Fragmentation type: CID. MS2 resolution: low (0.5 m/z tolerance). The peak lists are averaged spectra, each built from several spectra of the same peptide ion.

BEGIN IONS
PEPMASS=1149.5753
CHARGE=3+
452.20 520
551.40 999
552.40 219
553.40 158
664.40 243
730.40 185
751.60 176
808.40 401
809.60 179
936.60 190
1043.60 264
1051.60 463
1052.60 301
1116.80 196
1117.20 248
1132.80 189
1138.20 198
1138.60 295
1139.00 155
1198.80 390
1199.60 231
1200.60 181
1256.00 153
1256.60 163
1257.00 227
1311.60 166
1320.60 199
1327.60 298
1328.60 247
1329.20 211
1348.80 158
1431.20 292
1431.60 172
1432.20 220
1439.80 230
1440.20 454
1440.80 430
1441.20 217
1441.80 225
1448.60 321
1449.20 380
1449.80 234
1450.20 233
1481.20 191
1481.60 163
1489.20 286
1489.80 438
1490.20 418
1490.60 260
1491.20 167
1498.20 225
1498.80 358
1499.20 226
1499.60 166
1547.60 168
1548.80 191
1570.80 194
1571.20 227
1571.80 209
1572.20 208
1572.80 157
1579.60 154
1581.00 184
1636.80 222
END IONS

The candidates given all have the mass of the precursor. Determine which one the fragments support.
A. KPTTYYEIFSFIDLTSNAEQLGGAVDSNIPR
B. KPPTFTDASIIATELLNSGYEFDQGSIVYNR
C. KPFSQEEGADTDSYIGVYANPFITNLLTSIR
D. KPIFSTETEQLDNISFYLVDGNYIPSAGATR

KPPTFTDASIIATELLNSGYEFDQGSIVYNR, choice B.

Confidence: confident, 99%
Fragment matches: y3 452.20; y4 551.40; y4 M+1 552.40; y5 664.40; y6 751.60; y7 808.40; y7 M+1 809.60; y8 936.60; y18-H2O(2+) 1043.60; y9 1051.60; y20(2+) 1138.60; b22(2+) or y10 1198.80; b23(2+) 1256.60; b24(2+) 1320.60; y11 1327.60; y11 M+1 1328.60; b25(2+) 1348.80; b27-H2O(2+) 1439.80; b27(2+) 1449.20; b28-H2O(2+) 1489.20; b28(2+) 1498.20; y13 1547.60; b29-H2O(2+) 1570.80; b30(2+) 1636.80